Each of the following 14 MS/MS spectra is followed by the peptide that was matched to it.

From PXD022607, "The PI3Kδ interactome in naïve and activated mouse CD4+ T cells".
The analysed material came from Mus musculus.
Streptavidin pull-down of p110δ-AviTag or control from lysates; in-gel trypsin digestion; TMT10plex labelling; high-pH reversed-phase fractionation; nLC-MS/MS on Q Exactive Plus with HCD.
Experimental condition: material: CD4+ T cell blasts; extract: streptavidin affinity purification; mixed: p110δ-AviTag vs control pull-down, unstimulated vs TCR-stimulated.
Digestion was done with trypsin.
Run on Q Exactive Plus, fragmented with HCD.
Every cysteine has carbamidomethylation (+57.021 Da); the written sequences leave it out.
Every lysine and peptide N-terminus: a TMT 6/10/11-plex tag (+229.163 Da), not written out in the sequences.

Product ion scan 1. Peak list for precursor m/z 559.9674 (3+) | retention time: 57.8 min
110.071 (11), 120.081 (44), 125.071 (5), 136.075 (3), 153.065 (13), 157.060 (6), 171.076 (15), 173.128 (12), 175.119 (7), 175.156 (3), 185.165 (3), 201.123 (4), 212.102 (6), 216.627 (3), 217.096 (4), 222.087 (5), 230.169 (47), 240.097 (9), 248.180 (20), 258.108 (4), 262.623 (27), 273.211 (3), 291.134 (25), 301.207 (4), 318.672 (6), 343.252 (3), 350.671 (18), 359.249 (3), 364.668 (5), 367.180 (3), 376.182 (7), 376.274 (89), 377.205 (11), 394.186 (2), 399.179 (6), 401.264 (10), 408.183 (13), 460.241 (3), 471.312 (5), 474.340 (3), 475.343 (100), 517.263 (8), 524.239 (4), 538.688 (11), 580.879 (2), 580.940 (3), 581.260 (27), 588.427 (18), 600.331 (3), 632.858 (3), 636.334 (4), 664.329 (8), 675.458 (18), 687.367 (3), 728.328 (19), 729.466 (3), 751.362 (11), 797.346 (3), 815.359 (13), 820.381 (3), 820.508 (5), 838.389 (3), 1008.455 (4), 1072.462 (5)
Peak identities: 376.274: y1 +K, 475.343: y2 +V, 588.427: y3 +L, 675.458: y4 +S, 377.205: b1 +M[+15.9949], 524.239: b2 +M[+15.9949], 581.260: b3 +G, 728.328: b4 +F, 815.359: b5 +S, 359.249: y1-NH3, 460.241: b2-CH4SO, 517.263: b3-CH4SO, 664.329: b4-CH4SO, 751.362: b5-CH4SO, 797.346: b5-H2O, 838.389: b6-CH4SO, 1072.462: b8-H2O, 173.128: int(SL-CO), 201.123: int(SL), 120.081: immonium F, 230.169: whole tag
Candidate peptides: {"M[+15.9949]M[+15.9949]GFSSTSLVK": "99%"}
Precursor error: -4.7 ppm | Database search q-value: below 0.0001 | Precursor neutral mass: 1676.880 Da | Order taken from the database: S6-T7

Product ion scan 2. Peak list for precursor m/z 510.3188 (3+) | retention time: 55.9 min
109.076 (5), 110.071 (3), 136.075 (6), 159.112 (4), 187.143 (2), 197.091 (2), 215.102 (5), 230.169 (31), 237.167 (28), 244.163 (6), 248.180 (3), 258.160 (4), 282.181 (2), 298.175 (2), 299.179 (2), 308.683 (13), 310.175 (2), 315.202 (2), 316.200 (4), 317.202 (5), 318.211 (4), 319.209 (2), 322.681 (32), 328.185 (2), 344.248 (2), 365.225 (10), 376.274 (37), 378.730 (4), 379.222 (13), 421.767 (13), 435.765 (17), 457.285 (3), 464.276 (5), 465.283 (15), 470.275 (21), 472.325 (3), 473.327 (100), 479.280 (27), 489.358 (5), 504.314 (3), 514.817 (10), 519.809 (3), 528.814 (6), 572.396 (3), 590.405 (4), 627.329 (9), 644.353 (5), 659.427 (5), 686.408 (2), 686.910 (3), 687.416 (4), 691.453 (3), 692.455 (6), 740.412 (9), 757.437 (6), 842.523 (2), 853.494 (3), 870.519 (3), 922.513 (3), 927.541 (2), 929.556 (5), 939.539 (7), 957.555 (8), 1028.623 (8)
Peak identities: 376.274: y1 +K, 473.327: y2 +P, 237.167: y2(2+), 572.396: y3 +V, 659.427: y4 +S, 258.160: b2(2+) +RE, 644.353: b3 +E, 322.681: b3(2+), 757.437: b4 +L, 379.222: b4(2+), 870.519: b5 +L, 435.765: b5(2+), 957.555: b6 +S, 479.280: b6(2+), 528.814: b7(2+) +V, 627.329: b3-NH3, 740.412: b4-NH3, 853.494: b5-NH3, 939.539: b6-H2O, 470.275: b6-H2O(2+), 519.809: b7-H2O(2+), 842.523: a5, 929.556: a6, 504.314: precursor-H2O(3+), 230.169: whole tag
Candidate peptides: {"REELLSVPK": "99%"}
Precursor error: -2.9 ppm | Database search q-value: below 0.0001 | Precursor neutral mass: 1527.935 Da | Order taken from the database: R1-E2

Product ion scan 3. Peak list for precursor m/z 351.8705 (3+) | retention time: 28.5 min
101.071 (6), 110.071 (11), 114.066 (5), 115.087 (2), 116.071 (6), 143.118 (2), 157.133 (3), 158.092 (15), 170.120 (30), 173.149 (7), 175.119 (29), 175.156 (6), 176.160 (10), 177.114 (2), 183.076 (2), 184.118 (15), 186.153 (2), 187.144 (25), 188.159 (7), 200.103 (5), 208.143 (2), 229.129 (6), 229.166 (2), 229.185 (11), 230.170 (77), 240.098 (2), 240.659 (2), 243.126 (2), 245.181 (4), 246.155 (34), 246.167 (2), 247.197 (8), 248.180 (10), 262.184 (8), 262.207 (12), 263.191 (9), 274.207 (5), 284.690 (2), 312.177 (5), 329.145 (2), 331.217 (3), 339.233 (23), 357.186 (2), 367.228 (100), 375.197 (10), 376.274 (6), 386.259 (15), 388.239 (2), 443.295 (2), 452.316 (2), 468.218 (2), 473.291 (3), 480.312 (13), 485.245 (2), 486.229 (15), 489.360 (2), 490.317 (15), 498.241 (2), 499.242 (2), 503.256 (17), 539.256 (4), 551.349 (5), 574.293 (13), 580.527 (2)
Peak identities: 175.119: y1 +R, 246.155: y2 +A, 375.197: y3 +E, 503.256: y4 +Q, 574.293: y5 +A, 367.228: b1 +H, 184.118: b1(2+), 480.312: b2 +L, 240.659: b2(2+), 551.349: b3 +A, 158.092: y1-NH3, 229.129: y2-NH3, 357.186: y3-H2O, 485.245: y4-H2O, 486.229: y4-NH3, 243.126: y4-H2O(2+), 339.233: a1, 452.316: a2, 200.103: int(AQ), 329.145: int(AQE), 101.071: immonium Q, 110.071: immonium H, 230.170: whole tag
Candidate peptides: {"HLAQEAR": "99%"}
Precursor error: -3.1 ppm | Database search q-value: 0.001 | Precursor neutral mass: 1052.590 Da | Order taken from the database: none

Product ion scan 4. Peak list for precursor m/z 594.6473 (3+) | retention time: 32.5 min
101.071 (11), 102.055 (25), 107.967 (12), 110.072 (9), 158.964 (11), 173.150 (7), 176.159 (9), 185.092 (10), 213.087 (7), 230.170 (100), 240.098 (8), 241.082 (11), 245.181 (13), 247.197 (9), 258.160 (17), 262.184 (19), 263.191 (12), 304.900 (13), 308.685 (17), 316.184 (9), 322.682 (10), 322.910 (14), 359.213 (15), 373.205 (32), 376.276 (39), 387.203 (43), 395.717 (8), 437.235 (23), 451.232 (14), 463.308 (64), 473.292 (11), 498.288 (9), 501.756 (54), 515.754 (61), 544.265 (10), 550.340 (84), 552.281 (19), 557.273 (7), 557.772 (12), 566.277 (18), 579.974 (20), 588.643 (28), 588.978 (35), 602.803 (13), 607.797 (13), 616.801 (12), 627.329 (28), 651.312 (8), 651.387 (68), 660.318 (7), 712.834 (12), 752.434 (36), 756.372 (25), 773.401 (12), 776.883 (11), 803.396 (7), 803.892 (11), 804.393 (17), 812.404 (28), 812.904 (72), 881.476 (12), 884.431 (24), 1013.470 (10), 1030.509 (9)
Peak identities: 376.276: y1 +K, 463.308: y2 +S, 550.340: y3 +S, 651.387: y4 +T, 752.434: y5 +T, 881.476: y6 +E, 359.213: b1 +E, 258.160: b2(2+) +R, 322.682: b3(2+) +E, 773.401: b4 +E, 387.203: b4(2+), 451.232: b5(2+) +Q, 1030.509: b6 +E, 515.754: b6(2+), 566.277: b7(2+) +T, 616.801: b8(2+) +T, 660.318: b9(2+) +S, 498.288: b2-NH3, 627.329: b3-NH3, 756.372: b4-NH3, 884.431: b5-NH3, 1013.470: b6-NH3, 557.273: b7-H2O(2+), 607.797: b8-H2O(2+), 651.312: b9-H2O(2+), 588.643: precursor-H2O(3+), 588.978: precursor-NH3(3+), 101.071: immonium Q, 102.055: immonium E, 230.170: whole tag
Candidate peptides: {"EREEQETTSSK": "99%"}
Precursor error: -0.4 ppm | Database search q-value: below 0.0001 | Precursor neutral mass: 1780.920 Da | Order taken from the database: none

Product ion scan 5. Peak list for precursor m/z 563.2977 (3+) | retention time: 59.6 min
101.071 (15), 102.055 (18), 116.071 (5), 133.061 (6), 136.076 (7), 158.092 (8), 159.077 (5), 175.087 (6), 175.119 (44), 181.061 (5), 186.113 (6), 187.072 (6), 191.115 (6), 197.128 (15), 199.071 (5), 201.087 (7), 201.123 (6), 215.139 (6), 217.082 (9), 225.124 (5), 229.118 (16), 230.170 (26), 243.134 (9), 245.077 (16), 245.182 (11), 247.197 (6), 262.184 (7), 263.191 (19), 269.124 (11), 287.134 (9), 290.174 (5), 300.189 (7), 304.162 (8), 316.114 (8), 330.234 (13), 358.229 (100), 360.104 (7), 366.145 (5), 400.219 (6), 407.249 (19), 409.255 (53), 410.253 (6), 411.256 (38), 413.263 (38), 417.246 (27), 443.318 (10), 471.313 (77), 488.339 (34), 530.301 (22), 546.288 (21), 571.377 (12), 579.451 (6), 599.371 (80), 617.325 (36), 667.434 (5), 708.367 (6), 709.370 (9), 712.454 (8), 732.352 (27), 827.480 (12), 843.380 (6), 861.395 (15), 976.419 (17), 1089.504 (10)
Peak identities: 175.119: y1 +R, 304.162: y2 +E, 417.246: y3 +L, 546.288: y4 +E, 617.325: y5 +A, 732.352: y6 +D, 861.395: y7 +E, 976.419: y8 +D, 1089.504: y9 +L, 358.229: b1 +Q, 471.313: b2 +L, 599.371: b3 +Q, 712.454: b4 +L, 827.480: b5 +D, 158.092: y1-NH3, 287.134: y2-NH3, 400.219: y3-NH3, 843.380: y7-H2O, 330.234: a1, 443.318: a2, 571.377: a3, 159.077: int(DA-CO), 187.072: int(DA), 201.087: int(AE), 201.123: int(LD-CO), 215.139: int(EL-CO), 217.082: int(DE-CO), 225.124: int(EL-H2O), 229.118: int(LD), 243.134: int(EL), 245.077: int(DE), 316.114: int(EDA), 360.104: int(DED), 101.071: immonium Q, 102.055: immonium E, 230.170: whole tag
Candidate peptides: {"QLQLDEDAELER": "90%"}
Precursor error: +5.1 ppm | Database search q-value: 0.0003 | Precursor neutral mass: 1686.871 Da | Order taken from the database: none

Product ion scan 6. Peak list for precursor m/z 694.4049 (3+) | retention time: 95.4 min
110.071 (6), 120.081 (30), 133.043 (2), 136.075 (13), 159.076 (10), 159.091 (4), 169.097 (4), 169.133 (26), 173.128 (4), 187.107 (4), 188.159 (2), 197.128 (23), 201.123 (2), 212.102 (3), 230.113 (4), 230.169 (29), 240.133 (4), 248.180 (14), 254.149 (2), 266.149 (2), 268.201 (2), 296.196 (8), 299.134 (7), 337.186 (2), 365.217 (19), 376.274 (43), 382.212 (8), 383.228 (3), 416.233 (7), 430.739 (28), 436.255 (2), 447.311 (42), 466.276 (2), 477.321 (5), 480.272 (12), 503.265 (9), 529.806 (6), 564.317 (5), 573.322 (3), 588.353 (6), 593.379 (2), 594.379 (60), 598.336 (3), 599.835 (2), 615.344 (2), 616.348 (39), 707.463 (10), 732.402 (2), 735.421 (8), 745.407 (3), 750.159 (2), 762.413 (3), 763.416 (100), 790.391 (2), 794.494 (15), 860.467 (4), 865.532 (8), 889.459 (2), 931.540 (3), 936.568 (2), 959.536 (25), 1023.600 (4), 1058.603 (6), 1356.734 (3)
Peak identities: 376.274: y1 +K, 447.311: y2 +A, 594.379: y3 +F, 707.463: y4 +I, 794.494: y5 +S, 865.532: y6 +A, 936.568: y7 +A, 1023.600: y8 +S, 416.233: b2 +AD, 503.265: b3 +S, 616.348: b4 +L, 763.416: b5 +F, 860.467: b6 +P, 959.536: b7 +V, 1058.603: b8 +V, 598.336: b4-H2O, 745.407: b5-H2O, 1356.734: b12-H2O, 588.353: a4, 735.421: a5, 931.540: a7, 159.076: int(SA), 169.097: int(VS-H2O), 169.133: int(PV-CO), 173.128: int(SL-CO), 187.107: int(VS), 197.128: int(PV), 201.123: int(SL), 212.102: int(SAA-H2O), 230.113: int(SAA), 296.196: int(PVV), 383.228: int(PVVS), 120.081: immonium F, 230.169: whole tag
Candidate peptides: {"ADSLFPVVSAASIFAK": "99%"}
Precursor error: -2.2 ppm | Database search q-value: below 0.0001 | Precursor neutral mass: 2080.193 Da | Order taken from the database: A1-D2

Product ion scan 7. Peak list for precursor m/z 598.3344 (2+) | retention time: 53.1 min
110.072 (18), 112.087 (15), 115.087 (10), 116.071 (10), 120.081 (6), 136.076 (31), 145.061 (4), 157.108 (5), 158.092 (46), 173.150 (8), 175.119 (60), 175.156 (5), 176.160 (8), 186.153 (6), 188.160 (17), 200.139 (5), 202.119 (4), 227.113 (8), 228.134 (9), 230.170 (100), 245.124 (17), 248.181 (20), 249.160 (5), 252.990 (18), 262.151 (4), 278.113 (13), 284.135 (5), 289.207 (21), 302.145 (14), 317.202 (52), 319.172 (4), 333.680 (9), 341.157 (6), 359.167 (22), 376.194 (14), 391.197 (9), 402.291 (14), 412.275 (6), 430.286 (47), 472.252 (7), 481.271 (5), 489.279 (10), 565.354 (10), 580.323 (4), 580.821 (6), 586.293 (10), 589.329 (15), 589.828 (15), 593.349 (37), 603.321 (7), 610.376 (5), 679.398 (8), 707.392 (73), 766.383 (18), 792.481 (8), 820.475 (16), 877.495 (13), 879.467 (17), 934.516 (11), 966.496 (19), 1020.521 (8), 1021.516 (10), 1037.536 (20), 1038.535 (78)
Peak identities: 175.119: y1 +R, 262.151: y2 +S, 319.172: y3 +G, 376.194: y4 +G, 489.279: y5 +L, 603.321: y6 +N, 766.383: y7 +Y, 879.467: y8 +L, 317.202: b1 +S, 430.286: b2 +L, 593.349: b3 +Y, 707.392: b4 +N, 820.475: b5 +L, 877.495: b6 +G, 934.516: b7 +G, 157.108: y1-H2O, 158.092: y1-NH3, 245.124: y2-NH3, 302.145: y3-NH3, 359.167: y4-NH3, 472.252: y5-NH3, 586.293: y6-NH3, 412.275: b2-H2O, 289.207: a1, 402.291: a2, 565.354: a3, 679.398: a4, 792.481: a5, 589.329: precursor-H2O(2+), 145.061: int(GS), 200.139: int(NL-CO), 228.134: int(NL), 278.113: int(YN), 391.197: int(LYN), 112.087: immonium R-NH3, 136.076: immonium Y, 230.170: whole tag, 589.828: precursor-H2O(2+)+i
Candidate peptides: {"SLYNLGGSR": "99%"}
Precursor error: -1.4 ppm | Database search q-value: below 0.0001 | Precursor neutral mass: 1194.654 Da | Order taken from the database: none

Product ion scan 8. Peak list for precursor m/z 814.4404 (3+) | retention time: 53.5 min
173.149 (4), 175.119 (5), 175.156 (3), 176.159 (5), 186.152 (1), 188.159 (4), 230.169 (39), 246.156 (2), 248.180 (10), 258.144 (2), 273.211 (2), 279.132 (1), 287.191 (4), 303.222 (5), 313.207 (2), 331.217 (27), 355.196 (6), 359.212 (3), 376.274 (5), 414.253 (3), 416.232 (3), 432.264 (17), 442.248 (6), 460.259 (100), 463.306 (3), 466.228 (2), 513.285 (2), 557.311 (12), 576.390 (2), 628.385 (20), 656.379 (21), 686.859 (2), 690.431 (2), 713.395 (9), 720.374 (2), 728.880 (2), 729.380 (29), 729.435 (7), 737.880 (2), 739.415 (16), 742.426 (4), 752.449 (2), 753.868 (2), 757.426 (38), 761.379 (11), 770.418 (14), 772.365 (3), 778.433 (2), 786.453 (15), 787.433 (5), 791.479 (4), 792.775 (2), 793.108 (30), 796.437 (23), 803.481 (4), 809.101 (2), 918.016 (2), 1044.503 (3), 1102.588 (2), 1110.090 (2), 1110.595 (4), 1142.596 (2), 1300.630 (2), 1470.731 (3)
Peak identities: 376.274: y1 +K, 463.306: y2 +S, 576.390: y3 +L, 690.431: y4 +N, 791.479: y5 +T, 803.481: y10(2+), 918.016: y12(2+) +ND, 359.212: b1 +E, 442.248: b2-CH4SO, 772.365: b5-CH4SO, 331.217: a1, 793.108: precursor-CH4SO(3+), 230.169: whole tag
Candidate peptides: {"EM[+15.9949]TNDEKNTITNLSK": "85%"}
Precursor error: -3.9 ppm | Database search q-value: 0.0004 | Precursor neutral mass: 2440.299 Da | Order taken from the database: M2-T3, N4-D5, E6-I10

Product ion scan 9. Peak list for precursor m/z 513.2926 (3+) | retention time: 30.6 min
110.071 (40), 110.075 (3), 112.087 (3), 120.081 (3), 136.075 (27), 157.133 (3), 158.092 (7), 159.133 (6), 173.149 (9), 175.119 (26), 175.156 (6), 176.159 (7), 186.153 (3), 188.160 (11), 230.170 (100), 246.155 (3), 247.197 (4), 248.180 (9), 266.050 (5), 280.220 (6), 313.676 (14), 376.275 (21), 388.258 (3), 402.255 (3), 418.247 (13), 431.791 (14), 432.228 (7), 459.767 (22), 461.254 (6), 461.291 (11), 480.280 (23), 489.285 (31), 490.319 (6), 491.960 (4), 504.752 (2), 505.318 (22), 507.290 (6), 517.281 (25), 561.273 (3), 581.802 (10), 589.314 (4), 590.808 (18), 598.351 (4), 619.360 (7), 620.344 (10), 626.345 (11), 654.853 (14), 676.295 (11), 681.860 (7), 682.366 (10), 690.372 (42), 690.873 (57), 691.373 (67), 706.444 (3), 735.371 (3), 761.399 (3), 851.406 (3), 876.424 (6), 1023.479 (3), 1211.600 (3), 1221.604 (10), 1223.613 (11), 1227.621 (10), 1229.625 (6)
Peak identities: 376.275: y1 +K, 505.318: y2 +E, 431.791: y3(2+) +K, 432.228: b2 +SD, 561.273: b3 +E, 676.295: b4 +D, 517.281: b5(2+) +K, 581.802: b6(2+) +E, 507.290: precursor-H2O(3+), 230.170: whole tag
Candidate peptides: {"SDEDKEK": "90%"}
Precursor error: -2.9 ppm | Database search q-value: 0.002 | Precursor neutral mass: 1536.856 Da | Order taken from the database: S1-D2

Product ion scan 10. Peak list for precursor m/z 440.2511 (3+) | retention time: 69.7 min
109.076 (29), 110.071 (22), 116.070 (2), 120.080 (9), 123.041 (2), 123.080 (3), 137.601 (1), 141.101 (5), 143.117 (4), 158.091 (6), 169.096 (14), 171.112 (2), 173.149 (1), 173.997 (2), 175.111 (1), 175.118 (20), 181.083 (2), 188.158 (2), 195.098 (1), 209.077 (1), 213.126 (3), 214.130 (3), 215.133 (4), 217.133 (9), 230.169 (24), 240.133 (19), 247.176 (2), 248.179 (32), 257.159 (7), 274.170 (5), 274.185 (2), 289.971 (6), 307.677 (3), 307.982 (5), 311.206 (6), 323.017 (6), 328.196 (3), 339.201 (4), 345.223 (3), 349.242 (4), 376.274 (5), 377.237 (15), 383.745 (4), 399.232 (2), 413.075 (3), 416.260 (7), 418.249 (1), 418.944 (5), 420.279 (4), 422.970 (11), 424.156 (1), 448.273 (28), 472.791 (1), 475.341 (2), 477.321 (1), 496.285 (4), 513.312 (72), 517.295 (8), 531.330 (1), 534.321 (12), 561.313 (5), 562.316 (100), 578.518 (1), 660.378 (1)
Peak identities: 175.118: y1 +R, 274.185: y2 +V, 345.223: y3 +A, 416.260: y4 +A, 513.312: y5 +P, 257.159: y5(2+), 660.378: y6 +F, 377.237: b1 +F, 448.273: b2 +A, 562.316: b3 +N, 158.091: y1-NH3, 328.196: y3-NH3, 399.232: y4-NH3, 496.285: y5-NH3, 349.242: a1, 420.279: a2, 534.321: a3, 141.101: int(PA-CO), 143.117: int(AV-CO), 169.096: int(PA), 171.112: int(AV), 240.133: int(PAA), 339.201: int(PAAV), 120.080: immonium F, 230.169: whole tag
Candidate peptides: {"FANPFPAAVR": "99%"}
Precursor error: -6.2 ppm | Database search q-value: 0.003 | Precursor neutral mass: 1317.731 Da | Order taken from the database: none

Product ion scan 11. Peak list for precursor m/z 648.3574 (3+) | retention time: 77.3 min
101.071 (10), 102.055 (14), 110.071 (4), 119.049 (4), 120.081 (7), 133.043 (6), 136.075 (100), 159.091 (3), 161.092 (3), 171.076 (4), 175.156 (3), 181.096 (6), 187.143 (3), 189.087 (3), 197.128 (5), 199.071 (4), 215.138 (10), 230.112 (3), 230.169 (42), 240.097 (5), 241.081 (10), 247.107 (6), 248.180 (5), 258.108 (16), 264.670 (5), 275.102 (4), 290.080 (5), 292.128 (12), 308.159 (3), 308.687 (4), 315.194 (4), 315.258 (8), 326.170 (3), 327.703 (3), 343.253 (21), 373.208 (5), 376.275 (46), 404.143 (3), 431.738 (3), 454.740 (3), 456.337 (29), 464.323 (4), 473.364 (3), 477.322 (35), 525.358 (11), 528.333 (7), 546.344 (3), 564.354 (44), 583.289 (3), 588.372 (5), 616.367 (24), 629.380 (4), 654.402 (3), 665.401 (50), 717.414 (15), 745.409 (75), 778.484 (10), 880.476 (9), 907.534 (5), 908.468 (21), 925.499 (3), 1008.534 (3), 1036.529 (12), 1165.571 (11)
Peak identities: 376.275: y1 +K, 477.322: y2 +T, 564.354: y3 +S, 665.401: y4 +T, 778.484: y5 +L, 907.534: y6 +E, 343.253: b1 +L, 456.337: b2 +L, 616.367: b3 +C, 745.409: b4 +E, 908.468: b5 +Y, 1036.529: b6 +Q, 1165.571: b7 +E, 546.344: y3-H2O, 315.258: a1, 588.372: a3, 717.414: a4, 880.476: a5, 1008.534: a6, 161.092: int(TS-CO), 171.076: int(TS-H2O), 187.143: int(LT-CO), 189.087: int(TS), 197.128: int(LT-H2O), 215.138: int(LT), 230.112: int(QE-CO), 240.097: int(QE-H2O), 258.108: int(QE), 290.080: int(CE), 292.128: int(YQ), 101.071: immonium Q, 102.055: immonium E, 133.043: immonium C(cam), 136.075: immonium Y, 230.169: whole tag
Candidate peptides: {"LLCEYQELTSTK": "99%"}
Precursor error: +0.9 ppm | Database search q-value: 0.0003 | Precursor neutral mass: 1942.050 Da | Order taken from the database: none

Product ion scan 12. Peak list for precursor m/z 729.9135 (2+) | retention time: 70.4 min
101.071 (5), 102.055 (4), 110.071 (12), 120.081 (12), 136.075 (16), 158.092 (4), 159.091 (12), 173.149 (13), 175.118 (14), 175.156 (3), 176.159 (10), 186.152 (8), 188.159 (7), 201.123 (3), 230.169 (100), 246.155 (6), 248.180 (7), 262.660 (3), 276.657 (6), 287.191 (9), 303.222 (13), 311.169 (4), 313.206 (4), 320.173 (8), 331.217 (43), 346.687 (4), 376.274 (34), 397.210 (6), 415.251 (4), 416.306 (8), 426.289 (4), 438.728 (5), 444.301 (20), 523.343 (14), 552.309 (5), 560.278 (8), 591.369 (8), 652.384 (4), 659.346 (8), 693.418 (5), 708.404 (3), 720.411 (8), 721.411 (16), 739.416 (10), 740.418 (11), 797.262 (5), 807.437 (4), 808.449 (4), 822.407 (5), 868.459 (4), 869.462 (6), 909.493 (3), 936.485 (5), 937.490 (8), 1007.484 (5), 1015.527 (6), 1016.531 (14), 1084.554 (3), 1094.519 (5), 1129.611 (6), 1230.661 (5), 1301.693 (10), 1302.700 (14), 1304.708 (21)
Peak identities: 376.274: y1 +K, 523.343: y2 +F, 652.384: y3 +E, 739.416: y4 +S, 868.459: y5 +E, 1015.527: y6 +F, 331.217: b1 +T, 444.301: b2 +I, 591.369: b3 +F, 720.411: b4 +E, 807.437: b5 +S, 936.485: b6 +E, 721.411: y4-H2O, 426.289: b2-H2O, 303.222: a1, 416.306: a2, 102.055: immonium E, 120.081: immonium F, 230.169: whole tag
Candidate peptides: {"TIFESEFK": "99%"}
Precursor error: -3.2 ppm | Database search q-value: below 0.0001 | Precursor neutral mass: 1457.812 Da | Order taken from the database: none

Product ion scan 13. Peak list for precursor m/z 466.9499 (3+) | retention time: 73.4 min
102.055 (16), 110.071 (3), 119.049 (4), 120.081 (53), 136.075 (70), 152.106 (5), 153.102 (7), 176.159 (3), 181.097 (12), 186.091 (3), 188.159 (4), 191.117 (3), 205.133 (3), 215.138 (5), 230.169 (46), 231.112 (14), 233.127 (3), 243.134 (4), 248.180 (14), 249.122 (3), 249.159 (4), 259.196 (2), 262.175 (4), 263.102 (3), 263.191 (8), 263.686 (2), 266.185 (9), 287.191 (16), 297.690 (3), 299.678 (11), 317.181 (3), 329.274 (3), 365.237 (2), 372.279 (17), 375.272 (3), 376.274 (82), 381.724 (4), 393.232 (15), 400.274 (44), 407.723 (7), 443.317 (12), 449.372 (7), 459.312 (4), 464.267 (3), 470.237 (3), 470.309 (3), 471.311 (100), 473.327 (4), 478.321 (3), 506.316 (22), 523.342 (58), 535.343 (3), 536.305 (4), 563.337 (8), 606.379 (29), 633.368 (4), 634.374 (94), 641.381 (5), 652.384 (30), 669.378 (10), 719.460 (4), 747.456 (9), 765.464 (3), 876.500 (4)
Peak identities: 376.274: y1 +K, 523.342: y2 +F, 262.175: y2(2+), 652.384: y3 +E, 765.464: y4 +I, 287.191: b1 +G, 400.274: b2 +I, 471.311: b3 +A, 634.374: b4 +Y, 747.456: b5 +I, 876.500: b6 +E, 506.316: y2-NH3, 259.196: a1, 372.279: a2, 443.317: a3, 606.379: a4, 719.460: a5, 215.138: int(IE-CO), 243.134: int(IE), 102.055: immonium E, 120.081: immonium F, 136.075: immonium Y, 230.169: whole tag
Candidate peptides: {"GIAYIEFK": "99%"}
Precursor error: -3.3 ppm | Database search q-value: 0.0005 | Precursor neutral mass: 1397.828 Da | Order taken from the database: none

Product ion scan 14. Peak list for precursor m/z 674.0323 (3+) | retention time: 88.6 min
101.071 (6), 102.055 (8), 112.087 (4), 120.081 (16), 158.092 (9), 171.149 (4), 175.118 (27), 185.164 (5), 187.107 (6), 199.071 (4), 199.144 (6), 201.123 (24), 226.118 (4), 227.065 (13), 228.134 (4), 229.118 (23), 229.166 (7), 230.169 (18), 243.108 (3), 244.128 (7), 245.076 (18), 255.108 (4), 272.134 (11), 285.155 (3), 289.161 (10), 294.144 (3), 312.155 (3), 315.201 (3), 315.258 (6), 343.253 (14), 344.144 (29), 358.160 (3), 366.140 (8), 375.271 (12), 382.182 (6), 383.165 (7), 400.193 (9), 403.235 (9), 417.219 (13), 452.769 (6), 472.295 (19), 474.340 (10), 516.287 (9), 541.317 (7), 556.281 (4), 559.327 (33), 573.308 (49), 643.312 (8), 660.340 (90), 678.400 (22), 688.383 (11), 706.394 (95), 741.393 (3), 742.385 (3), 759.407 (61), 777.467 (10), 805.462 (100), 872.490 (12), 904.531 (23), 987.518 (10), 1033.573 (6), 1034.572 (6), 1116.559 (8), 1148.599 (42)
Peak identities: 175.118: y1 +R, 289.161: y2 +N, 417.219: y3 +Q, 516.287: y4 +V, 573.308: y5 +G, 660.340: y6 +S, 759.407: y7 +V, 872.490: y8 +I, 987.518: y9 +D, 1116.559: y10 +E, 343.253: b1 +I, 472.295: b2 +E, 559.327: b3 +S, 706.394: b4 +F, 805.462: b5 +V, 904.531: b6 +V, 1033.573: b7 +E, 1148.599: b8 +D, 158.092: y1-NH3, 272.134: y2-NH3, 400.193: y3-NH3, 556.281: y5-NH3, 643.312: y6-NH3, 741.393: y7-H2O, 742.385: y7-NH3, 541.317: b3-H2O, 688.383: b4-H2O, 315.258: a1, 678.400: a4, 777.467: a5, 171.149: int(VV-CO), 187.107: int(VS), 199.144: int(VV), 201.123: int(VE-CO), 226.118: int(VSG-H2O), 227.065: int(ED-H2O), 228.134: int(VQ), 229.118: int(VE), 243.108: int(QN), 244.128: int(VSG), 245.076: int(ED), 285.155: int(GVQ), 344.144: int(VED), 358.160: int(EDI), 101.071: immonium Q, 102.055: immonium E, 112.087: immonium R-NH3, 120.081: immonium F, 230.169: whole tag, 1034.572: b7+i
Candidate peptides: {"IESFVVEDIVSGVQNR": "99%"}
Precursor error: -4.4 ppm | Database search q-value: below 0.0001 | Precursor neutral mass: 2019.075 Da | Order taken from the database: none